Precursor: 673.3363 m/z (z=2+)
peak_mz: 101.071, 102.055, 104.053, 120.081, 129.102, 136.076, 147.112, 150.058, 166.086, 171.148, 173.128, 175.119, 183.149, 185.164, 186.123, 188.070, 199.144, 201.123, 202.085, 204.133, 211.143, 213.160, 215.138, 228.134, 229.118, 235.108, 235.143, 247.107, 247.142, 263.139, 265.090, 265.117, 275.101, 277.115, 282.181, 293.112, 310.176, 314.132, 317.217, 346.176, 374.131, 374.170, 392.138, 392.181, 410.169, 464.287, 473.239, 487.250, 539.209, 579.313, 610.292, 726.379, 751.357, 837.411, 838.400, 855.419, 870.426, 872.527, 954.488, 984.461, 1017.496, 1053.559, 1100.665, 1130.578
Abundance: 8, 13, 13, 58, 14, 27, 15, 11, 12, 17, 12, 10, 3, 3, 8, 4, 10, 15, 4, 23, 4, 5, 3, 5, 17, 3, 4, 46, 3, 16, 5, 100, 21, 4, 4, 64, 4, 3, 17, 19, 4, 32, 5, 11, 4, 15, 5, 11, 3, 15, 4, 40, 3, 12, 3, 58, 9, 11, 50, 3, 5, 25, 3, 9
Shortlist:
1) EYVVEFDFLGK	99%
Chemical formula: C65H92N12O19; Theoretical neutral mass: 1344.6602 Da; Species: Homo sapiens; Observed mass: 1344.658 Da
Peak labels:
  102.055 a_1+
  120.081 imm F
  129.102 y_1-H2O+
  136.076 imm Y
  147.112 y_1+
  171.148 VV-CO internal
  186.123 y_2-H2O+
  199.144 VV internal
  201.123 VE-CO internal
  204.133 y_2+
  229.118 VE internal
  235.143 YV-CO internal
  263.139 YV internal
  265.117 a_2+
  275.101 b_2-H2O+
  277.115 EF internal
  293.112 b_2+
  317.217 y_3+
  374.170 b_3-H2O+
  392.181 b_3+
  410.169 FDF internal
  464.287 y_4+
  473.239 b_4-H2O+
  539.209 EFDF internal
  579.313 y_5+
  726.379 y_6+
  837.411 y_7-H2O+
  838.400 y_7-NH3+
  855.419 y_7+
  954.488 y_8+
  1053.559 y_9+

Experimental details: Sample origin: Homo sapiens. Sample details: strain: K562; treatment: none (nuclear proteome); extract: nuclear extract, FASP digest; method: label-free, UPS2 spike-in. The technique used to fragment the peptides was HCD.